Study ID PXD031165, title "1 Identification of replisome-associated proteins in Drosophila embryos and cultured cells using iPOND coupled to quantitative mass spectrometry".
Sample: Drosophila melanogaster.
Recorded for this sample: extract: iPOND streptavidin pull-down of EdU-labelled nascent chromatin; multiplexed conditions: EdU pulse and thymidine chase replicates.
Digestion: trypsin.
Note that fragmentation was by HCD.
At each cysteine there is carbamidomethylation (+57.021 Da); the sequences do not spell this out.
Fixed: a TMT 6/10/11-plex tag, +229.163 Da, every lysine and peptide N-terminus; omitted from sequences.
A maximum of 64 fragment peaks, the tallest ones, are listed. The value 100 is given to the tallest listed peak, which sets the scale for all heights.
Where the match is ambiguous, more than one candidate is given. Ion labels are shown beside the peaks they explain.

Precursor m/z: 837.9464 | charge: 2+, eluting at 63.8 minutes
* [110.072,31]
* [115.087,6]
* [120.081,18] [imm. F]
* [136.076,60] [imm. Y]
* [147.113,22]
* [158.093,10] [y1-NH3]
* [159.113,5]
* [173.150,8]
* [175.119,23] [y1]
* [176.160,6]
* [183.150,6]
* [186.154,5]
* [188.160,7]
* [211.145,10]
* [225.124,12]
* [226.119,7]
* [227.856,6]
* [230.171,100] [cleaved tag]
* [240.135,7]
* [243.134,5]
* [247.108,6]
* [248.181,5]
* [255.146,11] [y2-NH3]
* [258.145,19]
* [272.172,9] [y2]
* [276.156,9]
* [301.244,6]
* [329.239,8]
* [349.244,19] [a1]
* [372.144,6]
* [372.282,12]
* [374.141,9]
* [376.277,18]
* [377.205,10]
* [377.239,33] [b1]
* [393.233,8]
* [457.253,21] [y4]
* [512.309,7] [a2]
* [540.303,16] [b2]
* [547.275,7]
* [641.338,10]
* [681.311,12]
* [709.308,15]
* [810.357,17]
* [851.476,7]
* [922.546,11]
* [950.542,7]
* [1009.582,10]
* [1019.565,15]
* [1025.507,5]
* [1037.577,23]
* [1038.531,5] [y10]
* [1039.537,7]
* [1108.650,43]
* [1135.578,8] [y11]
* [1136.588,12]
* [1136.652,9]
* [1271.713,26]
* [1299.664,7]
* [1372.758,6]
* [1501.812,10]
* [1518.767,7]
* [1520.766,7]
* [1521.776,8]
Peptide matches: {"FYPPQAGLDANPR": "99%"}
Modifications: only the fixed ones
Molecular formula: C74[13C]4H116N19[15N]O21
Monoisotopic mass: 1673.8728 Da
Explained intensity: 39%
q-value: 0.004